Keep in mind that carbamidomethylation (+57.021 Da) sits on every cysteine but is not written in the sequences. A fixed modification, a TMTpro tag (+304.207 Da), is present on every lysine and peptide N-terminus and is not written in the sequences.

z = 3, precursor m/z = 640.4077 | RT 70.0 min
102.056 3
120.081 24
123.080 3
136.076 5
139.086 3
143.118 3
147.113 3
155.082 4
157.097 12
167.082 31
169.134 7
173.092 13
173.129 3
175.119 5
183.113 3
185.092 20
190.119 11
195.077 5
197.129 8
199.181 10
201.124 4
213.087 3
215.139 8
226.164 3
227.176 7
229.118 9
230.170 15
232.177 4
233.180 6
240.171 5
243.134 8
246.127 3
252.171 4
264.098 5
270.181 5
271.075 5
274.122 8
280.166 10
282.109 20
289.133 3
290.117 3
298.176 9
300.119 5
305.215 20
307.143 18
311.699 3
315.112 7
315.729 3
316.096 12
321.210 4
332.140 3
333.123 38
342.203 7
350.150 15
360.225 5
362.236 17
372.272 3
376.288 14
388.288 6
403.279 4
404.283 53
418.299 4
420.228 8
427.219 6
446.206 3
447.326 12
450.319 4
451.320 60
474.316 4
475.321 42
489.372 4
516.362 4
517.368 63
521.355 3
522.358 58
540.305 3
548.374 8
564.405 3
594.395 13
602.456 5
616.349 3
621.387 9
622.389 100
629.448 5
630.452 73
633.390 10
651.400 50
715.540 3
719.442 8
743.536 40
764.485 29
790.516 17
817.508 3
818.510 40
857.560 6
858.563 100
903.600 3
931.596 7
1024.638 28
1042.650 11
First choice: VILLDPSIIEAK, almost certain, 99%
Mods: only the fixed ones; Calculated mass: 1918.2000 Da; Explained intensity: 57%; Backbone bonds with an ion: 10 of 11; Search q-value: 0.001; From protein: Sperm-associated antigen 1 (SPAG1, Q07617); Location: 717-728; Measured neutral mass: 1918.201 Da; Stretches of unproven order: P6-S7
Annotation: 451.320 is y1 +K, 226.164 is y1^2, 522.358 is y2 +A, 651.400 is y3 +E, 764.485 is y4 +I, 404.283 is b1 +V, 517.368 is b2 +I, 630.452 is b3 +L, 743.536 is b4 +L, 858.563 is b5 +D, 1042.650 is b7 +PS, 633.390 is y3-H2O, 1024.638 is b7-H2O, 376.288 is a1, 489.372 is a2, 602.456 is a3, 715.540 is a4, 157.097 is int PS-CO, 167.082 is int PS-H2O, 173.129 is int SI-CO, 183.113 is int SI-H2O, 185.092 is int PS, 199.181 is int IL-CO, 201.124 is int SI, 213.087 is int DP, 215.139 is int IE-CO, 227.176 is int IL, 229.118 is int LD, 243.134 is int IE, 280.166 is int PSI-H2O, 282.109 is int DPS-H2O, 298.176 is int PSI, 300.119 is int DPS, 342.203 is int LLD, 540.305 is int PSIIE, 102.056 is immonium E, 305.215 is intact tag

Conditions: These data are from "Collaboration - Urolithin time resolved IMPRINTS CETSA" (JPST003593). The sample originates from Homo sapiens. Recorded for this sample: strain: HEK293; material: cells; fraction: 18. Digestion protease: trypsin. How were the spectra acquired? On Q Exactive, using HCD.